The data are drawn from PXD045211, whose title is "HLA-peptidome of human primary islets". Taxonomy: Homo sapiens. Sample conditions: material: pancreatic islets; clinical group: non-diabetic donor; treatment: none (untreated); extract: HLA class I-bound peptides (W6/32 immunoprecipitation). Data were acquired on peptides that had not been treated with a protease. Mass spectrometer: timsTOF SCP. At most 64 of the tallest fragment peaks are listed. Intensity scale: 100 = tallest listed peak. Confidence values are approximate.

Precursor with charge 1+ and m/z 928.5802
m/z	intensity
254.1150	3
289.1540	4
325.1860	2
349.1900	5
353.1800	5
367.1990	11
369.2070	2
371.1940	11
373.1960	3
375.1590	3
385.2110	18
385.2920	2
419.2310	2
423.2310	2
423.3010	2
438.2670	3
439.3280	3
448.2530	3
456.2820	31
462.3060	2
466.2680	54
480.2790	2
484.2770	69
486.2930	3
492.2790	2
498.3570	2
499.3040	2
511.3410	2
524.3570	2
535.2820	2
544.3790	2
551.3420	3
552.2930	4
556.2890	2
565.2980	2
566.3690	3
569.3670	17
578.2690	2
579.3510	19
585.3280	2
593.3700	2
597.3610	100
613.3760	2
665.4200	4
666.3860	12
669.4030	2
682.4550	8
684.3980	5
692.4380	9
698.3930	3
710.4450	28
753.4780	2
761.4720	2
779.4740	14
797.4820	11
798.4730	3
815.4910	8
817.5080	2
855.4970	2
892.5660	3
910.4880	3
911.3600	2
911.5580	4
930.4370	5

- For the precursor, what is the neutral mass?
  927.573 Da; that is (m/z − 1.00728) times 1.

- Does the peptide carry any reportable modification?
  The answer is no.

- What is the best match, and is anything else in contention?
  LPSSVILSL
Confidence: 0.98
Also possible: nothing close

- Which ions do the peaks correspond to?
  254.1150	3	?
289.1540	4	?
325.1860	2	?
349.1900	5	?
353.1800	5	?
367.1990	11	b4-H2O
369.2070	2	?
371.1940	11	int. PSSV
373.1960	3	?
375.1590	3	?
385.2110	18	b4
385.2920	2	?
419.2310	2	?
423.2310	2	?
423.3010	2	?
438.2670	3	?
439.3280	3	?
448.2530	3	?
456.2820	31	a5
462.3060	2	?
466.2680	54	b5-H2O
480.2790	2	?
484.2770	69	b5
486.2930	3	?
492.2790	2	?
498.3570	2	?
499.3040	2	?
511.3410	2	?
524.3570	2	?
535.2820	2	?
544.3790	2	y5
551.3420	3	?
552.2930	4	?
556.2890	2	?
565.2980	2	?
566.3690	3	?
569.3670	17	a6
578.2690	2	?
579.3510	19	b6-H2O
585.3280	2	?
593.3700	2	?
597.3610	100	b6
613.3760	2	?
665.4200	4	?
666.3860	12	?
669.4030	2	?
682.4550	8	a7
684.3980	5	?
692.4380	9	b7-H2O
698.3930	3	?
710.4450	28	b7
753.4780	2	?
761.4720	2	?
779.4740	14	b8-H2O
797.4820	11	b8
798.4730	3	b8+i
815.4910	8	y8
817.5080	2	?
855.4970	2	?
892.5660	3	?
910.4880	3	?
911.3600	2	?
911.5580	4	parent-NH3
930.4370	5	?